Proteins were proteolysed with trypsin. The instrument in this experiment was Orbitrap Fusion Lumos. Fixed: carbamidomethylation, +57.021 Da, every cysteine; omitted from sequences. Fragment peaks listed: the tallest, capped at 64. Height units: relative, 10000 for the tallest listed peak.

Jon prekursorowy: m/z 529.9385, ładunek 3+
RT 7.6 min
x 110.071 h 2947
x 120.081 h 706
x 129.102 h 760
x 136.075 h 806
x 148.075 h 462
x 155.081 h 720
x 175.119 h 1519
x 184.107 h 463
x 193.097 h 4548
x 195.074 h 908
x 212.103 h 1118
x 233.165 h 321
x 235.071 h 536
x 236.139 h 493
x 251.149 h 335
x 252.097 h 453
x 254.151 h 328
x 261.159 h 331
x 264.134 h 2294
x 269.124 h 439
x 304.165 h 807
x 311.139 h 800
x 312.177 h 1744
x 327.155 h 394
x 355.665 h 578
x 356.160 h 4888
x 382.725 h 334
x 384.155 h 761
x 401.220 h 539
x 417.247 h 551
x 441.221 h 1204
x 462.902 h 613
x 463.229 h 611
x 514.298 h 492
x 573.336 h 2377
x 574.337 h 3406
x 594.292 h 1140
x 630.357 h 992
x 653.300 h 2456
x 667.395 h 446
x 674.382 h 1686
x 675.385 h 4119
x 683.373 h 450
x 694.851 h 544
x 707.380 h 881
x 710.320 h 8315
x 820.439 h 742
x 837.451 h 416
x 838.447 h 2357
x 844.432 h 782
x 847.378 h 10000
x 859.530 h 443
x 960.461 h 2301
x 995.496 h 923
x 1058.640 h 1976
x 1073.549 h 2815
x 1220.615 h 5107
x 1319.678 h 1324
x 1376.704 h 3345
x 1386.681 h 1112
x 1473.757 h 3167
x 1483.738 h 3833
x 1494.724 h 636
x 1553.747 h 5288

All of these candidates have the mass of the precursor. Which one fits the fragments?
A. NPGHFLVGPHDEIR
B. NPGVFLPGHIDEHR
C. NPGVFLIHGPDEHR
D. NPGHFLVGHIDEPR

The peptide is NPGVFLIHGPDEHR (C). Ion matches (b and y): 7 for A, 11 for B, 16 for C and 8 for D.

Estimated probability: 0.99
What each peak is: imm(H) at 110.071, imm(F) at 120.081, internal-PG at 155.081, y1 at 175.119, a2 at 184.107, b2-17 at 195.074, b2 at 212.103, internal-FL-28 at 233.165, internal-IH at 251.149, b3-17 at 252.097, internal-PGV at 254.151, internal-FL at 261.159, b3 at 269.124, internal-GVF at 304.165, y2 at 312.177, y5^2 at 327.155, y6^2 at 355.665, internal-PGVF at 401.220, internal-GVFL at 417.247, y3 at 441.221, internal-PGVFL at 514.298, y5 at 653.300, y6 at 710.320, y7 at 847.378, y8 at 960.461, y9 at 1073.549, y10 at 1220.615, y11 at 1319.678, y12 at 1376.704, y13 at 1473.757